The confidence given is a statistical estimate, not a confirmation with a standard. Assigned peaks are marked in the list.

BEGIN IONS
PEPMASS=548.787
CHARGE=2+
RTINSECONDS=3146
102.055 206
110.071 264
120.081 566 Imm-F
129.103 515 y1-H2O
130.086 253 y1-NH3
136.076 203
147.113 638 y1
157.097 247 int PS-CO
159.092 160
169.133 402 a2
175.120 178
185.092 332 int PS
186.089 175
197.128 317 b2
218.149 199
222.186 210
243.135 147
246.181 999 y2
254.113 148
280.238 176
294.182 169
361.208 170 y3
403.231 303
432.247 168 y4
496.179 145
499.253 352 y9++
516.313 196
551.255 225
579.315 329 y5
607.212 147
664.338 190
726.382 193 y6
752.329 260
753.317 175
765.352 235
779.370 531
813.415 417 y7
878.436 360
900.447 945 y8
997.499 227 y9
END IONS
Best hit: VPSSFFADVK [very high]
Mods: none; Molecular formula: C52H77N11O15; Theoretical neutral mass: 1095.5601 Da; Matched intensity: 59%; Cleavages seen: 9 of 9; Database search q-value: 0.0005; Protein match: Receptor-type tyrosine-protein phosphatase N2 (Ptprn2, Q63475); Location: 528-537; Species: Rattus norvegicus

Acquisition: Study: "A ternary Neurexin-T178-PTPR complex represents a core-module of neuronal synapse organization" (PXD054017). Species in the dataset: Mus musculus and Rattus norvegicus. Proteins were cut into peptides with trypsin.